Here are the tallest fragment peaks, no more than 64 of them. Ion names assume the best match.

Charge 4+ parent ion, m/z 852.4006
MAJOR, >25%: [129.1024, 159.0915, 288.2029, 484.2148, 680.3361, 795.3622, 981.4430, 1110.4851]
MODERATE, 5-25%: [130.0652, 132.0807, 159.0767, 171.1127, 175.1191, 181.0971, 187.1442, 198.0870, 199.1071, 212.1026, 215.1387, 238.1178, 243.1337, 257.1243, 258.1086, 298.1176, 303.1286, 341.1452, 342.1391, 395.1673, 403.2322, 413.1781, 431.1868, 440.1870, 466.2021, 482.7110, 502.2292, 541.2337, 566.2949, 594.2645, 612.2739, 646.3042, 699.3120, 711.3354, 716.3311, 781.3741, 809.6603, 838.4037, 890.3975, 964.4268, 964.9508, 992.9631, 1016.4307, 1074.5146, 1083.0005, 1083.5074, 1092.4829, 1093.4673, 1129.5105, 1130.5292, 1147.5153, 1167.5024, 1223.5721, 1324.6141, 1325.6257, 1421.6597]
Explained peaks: y1 (175.1191), y2 (288.2029), y3 (403.2322), y4 (566.2949), y5 (680.3361), y6 (795.3622), y7 (981.4430), y8 (1110.4851), y9 (1223.5721), y10 (1324.6141), y11 (1421.6597), y11 2+ (711.3354), b4 (303.1286), b6 (431.1868), b7 (502.2292), b14 (1147.5153), b22 2+ (992.9631), y7-NH3 (964.4268), y7-NH3 2+ (482.7110), y8-H2O (1092.4829), y8-NH3 (1093.4673), y13-H2O 2+ (781.3741), y14-H2O 2+ (838.4037), b5-H2O (342.1391), b6-H2O (413.1781), b7-H2O (484.2148), b8-H2O (541.2337), b9-H2O (612.2739), b10-H2O (699.3120), b13-H2O (1016.4307), b14-H2O (1129.5105), b24-H2O 2+ (1083.0005), b24-NH3 2+ (1083.5074), int. GT (159.0767), int. PT-CO (171.1127), int. PT-H2O (181.0971), int. TI-CO (187.1442), int. PT (199.1071), int. PN (212.1026), int. TI (215.1387), int. LE (243.1337), int. GAAG (257.1243), int. NPE (341.1452), immonium W (159.0915), y10 13C (1325.6257)
Top hit: GSGTGAAGASDTTIKPNPENTGPTLEWDNYDLR isolated at M+1
Assignment confidence: moderate, 80%
Close rivals: GSGTGAAGASDTTIKPN(deam)PENTGPTLEWDNYDLR, very low, 5%; GSGTGAAGASDTTIKPNPEN(deam)TGPTLEWDNYDLR, very low, 5%
Precursor neutral mass: 3405.573 Da (M+1 peak)

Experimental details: Sample: Homo sapiens. Proteolysis: trypsin. Fragmentation was carried out by HCD.